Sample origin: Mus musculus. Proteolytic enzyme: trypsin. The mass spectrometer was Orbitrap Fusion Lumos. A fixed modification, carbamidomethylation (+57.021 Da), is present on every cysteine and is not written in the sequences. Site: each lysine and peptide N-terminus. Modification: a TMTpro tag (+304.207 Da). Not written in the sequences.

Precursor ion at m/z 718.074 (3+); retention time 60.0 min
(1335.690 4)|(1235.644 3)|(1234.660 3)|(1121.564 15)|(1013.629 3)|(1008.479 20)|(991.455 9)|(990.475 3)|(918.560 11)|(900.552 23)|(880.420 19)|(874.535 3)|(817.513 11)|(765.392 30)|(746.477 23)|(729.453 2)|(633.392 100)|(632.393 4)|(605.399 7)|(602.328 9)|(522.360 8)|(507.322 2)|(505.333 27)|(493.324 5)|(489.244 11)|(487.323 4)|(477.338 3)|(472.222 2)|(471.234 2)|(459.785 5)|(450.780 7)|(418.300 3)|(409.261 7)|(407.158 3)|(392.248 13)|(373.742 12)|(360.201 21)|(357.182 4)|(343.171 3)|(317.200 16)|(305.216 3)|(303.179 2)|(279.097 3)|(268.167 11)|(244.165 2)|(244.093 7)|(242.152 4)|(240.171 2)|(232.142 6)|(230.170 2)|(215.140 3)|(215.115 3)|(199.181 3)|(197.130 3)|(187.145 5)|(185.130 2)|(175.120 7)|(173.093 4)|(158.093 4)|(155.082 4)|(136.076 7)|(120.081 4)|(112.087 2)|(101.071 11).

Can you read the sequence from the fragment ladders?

Since the precursor at m/z 718.074 has charge 3+, its neutral mass is 2151.200 Da.

y ions read from the C-terminal end; the starting point is water plus a proton (19.018):
y1 175.120: +156.102 = R
y2 232.142: +57.022 = G
y3 303.179: +71.037 = A
y4 360.201: +57.022 = G
y5 489.244: +129.043 = E
y6 602.328: +113.084 = L/I
y7 765.392: +163.064 = Y
y8 880.420: +115.028 = D
y9 1008.479: +128.059 = Q
y10 1121.564: +113.085 = L/I
y12 1335.690: +214.126 = possibly L/I + T (order not shown)
How far from the last y ion to MH+? 816.52 = an unread stretch

b ions in order from the N-terminus, measured from a proton (1.007):
b1 392.248: +391.241 = S with the terminal +304.21
b2 505.333: +113.085 = L/I
b3 633.392: +128.059 = Q
b4 746.477: +113.085 = L/I
b5 817.513: +71.036 = A
b6 918.560: +101.047 = T

The complement of y 1121.564 lies 113.09 from b 918.560: L/I

SLQIATLLQDYLEGAGR matches; calculated mass 2151.186 Da. These steps cannot tell L from I.

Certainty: secure, 99%
Fragment annotation:
mz,ion
633.39,b3
765.39,y7
505.33,b2
746.48,b4
900.55,b6-H2O
360.20,y4
1008.48,y9
880.42,y8
1121.56,y10
392.25,b1
817.51,b5
918.56,b6
489.24,y5
101.07,Q immonium
991.46,y9-NH3
602.33,y6
605.40,a3
175.12,y1
244.09,internal QD
136.08,Y immonium
232.14,y2
187.15,internal TL-CO
158.09,y1-NH3
155.08,internal AT-H2O
1335.69,y12
173.09,internal AT
242.15,internal LQ
487.32,b2-H2O
407.16,internal QDY
215.14,internal TL
990.48,y9-H2O
215.12,y2-NH3
197.13,internal TL-H2O
343.17,y4-NH3
279.10,internal DY
1013.63,b7-H2O
477.34,a2
305.22,tag ion
112.09,R-NH3 immonium
729.45,b4-NH3
472.22,y5-NH3
303.18,y3
185.13,internal IA
471.23,y5-H2O